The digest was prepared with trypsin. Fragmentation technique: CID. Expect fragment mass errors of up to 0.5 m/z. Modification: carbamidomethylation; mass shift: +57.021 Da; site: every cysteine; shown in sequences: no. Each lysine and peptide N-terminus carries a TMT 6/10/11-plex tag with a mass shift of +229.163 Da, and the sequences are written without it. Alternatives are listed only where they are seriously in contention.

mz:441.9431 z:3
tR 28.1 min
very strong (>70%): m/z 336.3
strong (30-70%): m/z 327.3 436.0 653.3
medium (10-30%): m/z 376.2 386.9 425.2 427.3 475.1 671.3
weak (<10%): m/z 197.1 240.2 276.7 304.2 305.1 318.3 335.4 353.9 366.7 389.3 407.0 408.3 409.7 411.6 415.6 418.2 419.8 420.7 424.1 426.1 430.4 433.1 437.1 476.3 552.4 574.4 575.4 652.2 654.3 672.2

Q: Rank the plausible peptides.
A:
1) HNATPVVK (99%)

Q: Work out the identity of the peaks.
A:
mz,ion
376.2,y1
574.4,y3
671.3,y4
336.3,y4++
386.9,y5++
552.4,b3
276.7,b3++
653.3,b4
327.3,b4++
425.2,b6++
475.1,y2 or b7++
436.0,prec-H2O+++
654.3,b4 isotope
672.2,y4 isotope

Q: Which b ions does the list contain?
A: b3, b4 and b6.

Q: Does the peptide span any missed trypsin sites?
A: No.